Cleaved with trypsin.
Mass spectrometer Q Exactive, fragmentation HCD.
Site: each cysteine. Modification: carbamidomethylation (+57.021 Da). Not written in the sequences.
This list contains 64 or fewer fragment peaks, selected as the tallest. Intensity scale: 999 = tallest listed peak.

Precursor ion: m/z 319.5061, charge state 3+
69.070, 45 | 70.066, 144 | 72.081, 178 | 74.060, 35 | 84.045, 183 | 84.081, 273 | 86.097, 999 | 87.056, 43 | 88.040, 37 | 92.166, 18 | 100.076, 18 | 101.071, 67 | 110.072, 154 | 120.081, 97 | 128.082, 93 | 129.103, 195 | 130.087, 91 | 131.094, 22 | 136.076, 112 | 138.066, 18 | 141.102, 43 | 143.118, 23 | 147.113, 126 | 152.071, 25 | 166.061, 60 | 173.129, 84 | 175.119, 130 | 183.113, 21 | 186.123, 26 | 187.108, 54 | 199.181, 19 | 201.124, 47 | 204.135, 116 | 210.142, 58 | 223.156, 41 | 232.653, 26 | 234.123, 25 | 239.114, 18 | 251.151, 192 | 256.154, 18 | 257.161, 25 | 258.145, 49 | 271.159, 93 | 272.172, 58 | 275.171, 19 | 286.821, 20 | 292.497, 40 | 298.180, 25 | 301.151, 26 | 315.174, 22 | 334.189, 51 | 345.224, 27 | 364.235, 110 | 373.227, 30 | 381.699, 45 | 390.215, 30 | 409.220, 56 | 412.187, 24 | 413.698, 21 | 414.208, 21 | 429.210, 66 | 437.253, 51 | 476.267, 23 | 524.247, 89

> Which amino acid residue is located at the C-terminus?
That is lysine (K).

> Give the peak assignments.
147.113 y(1), 74.060 y(1)(2+), 204.135 y(2), 251.151 b(2), 364.235 b(3), 129.103 y(1)-H2O, 130.087 y(1)-NH3, 186.123 y(2)-H2O, 187.108 y(2)-NH3, 301.151 y(3)-NH3, 429.210 y(4)-NH3, 413.698 y(7)-NH3(2+), 223.156 a(2), 84.045 Q-NH3 immonium, 84.081 K-NH3 immonium, 86.097 L/I immonium, 87.056 N immonium, 101.071 Q immonium, 110.072 H immonium

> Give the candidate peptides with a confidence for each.
IHLM[+15.9949]QNGK 0.95

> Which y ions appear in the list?
y1 and y2.

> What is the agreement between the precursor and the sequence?
Error +5.8 ppm vs. calculated m/z 319.5043.

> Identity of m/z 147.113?
The ion at m/z 147.113 is y(1), corresponding to the last residue (K), charge 1+.

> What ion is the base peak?
Peak at m/z 86.097, assigned L/I immonium: the immonium ion of leucine or isoleucine.